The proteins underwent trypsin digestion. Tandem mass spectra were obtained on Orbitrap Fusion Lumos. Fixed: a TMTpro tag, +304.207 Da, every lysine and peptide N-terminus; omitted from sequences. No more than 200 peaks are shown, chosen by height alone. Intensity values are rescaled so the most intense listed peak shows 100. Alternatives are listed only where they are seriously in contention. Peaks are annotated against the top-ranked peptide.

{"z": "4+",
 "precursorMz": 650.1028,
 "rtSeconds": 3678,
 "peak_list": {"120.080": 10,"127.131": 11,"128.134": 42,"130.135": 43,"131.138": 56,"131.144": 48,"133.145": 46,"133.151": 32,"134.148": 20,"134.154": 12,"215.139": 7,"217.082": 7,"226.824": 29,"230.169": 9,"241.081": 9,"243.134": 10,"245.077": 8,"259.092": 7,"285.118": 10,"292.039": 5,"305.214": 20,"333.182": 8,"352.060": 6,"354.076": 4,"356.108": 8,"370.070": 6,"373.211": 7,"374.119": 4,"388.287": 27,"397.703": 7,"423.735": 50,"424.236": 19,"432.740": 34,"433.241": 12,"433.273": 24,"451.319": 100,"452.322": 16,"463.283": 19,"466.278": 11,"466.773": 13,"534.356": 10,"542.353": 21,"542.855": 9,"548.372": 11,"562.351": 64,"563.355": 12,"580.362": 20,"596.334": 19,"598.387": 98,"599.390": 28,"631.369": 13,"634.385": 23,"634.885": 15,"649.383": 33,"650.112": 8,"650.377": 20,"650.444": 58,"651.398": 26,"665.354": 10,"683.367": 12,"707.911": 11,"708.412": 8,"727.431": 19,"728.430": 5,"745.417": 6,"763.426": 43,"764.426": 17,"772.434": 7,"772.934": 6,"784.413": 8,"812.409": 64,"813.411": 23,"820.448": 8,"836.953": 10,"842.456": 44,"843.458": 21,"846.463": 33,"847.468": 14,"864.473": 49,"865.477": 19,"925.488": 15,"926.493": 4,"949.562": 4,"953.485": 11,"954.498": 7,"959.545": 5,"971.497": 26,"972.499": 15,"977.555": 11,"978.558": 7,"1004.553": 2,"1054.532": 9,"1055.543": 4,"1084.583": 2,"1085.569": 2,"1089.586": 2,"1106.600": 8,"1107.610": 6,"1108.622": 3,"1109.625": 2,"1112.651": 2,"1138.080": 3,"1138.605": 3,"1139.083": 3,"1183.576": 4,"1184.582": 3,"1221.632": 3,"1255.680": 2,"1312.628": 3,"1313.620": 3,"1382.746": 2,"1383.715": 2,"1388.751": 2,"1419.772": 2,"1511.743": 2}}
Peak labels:
127.131  reporter
128.134  reporter
130.135  reporter
131.138  reporter
131.144  reporter
133.145  reporter
133.151  reporter
134.148  reporter
134.154  reporter
305.214  whole tag
433.273  b1
451.319  y1
452.322  y1 isotope
542.353  y4++
542.855  y4++ isotope
562.351  y2-H2O
563.355  y2-H2O isotope
580.362  y2
596.334  b2
634.385  y5-H2O++
634.885  y5-H2O++ isotope
665.354  b3-H2O
683.367  b3
707.911  y6++
708.412  y6++ isotope
763.426  y7-H2O++
764.426  internal EW(+15.99)K
772.434  y7++
772.934  y7++ isotope
784.413  a4
812.409  b4
813.411  b4 isotope
836.953  y8++
925.488  b5
926.493  b5 isotope
1054.532  b6
1055.543  b6 isotope
1183.576  b7
1184.582  b7 isotope
1312.628  b8
1313.620  b8 isotope
Leading candidate: QYSELEEEW(+15.99)KAEK (0.90)
PTMs: oxidation on W9
Chemical formula: C98[13C]21H184N20[15N]6O37
Monoisotopic mass: 2596.3842 Da
Error: -0.8 ppm
Backbone bonds with an ion: 11 of 12
Order not fixed by the main ion series: K10-A11